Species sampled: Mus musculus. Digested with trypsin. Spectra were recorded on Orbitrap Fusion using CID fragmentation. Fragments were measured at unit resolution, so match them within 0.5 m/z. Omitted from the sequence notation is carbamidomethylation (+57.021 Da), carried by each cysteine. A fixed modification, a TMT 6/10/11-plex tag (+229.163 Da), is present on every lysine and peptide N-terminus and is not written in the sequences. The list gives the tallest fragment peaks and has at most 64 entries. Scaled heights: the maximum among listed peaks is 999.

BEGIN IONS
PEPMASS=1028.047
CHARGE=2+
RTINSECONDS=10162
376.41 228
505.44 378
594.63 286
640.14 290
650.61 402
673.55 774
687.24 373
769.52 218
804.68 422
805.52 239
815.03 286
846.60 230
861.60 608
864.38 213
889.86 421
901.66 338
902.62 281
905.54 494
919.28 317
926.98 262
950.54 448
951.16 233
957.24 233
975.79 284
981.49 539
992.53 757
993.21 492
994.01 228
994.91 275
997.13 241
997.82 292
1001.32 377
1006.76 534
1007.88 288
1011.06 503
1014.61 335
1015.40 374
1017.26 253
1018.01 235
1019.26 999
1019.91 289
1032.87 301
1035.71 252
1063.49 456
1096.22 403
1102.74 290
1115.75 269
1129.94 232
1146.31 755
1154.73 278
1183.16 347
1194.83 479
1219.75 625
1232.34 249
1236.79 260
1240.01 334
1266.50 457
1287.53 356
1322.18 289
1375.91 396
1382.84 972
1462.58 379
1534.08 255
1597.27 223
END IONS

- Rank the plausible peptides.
  AGTVDYNIMGWLEK
Assignment confidence: 0.99

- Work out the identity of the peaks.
  376.41 (y(1)), 505.44 (y(2)), 673.55 (b(5)), 804.68 (y(4)), 805.52 (y(4) M+1), 861.60 (y(5)), 950.54 (b(7)), 992.53 (y(6)), 1019.26 (precursor-H2O 2+), 1035.71 (a(8)), 1063.49 (b(8)), 1194.83 (b(9)), 1219.75 (y(8)), 1382.84 (y(9))

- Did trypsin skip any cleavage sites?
  None.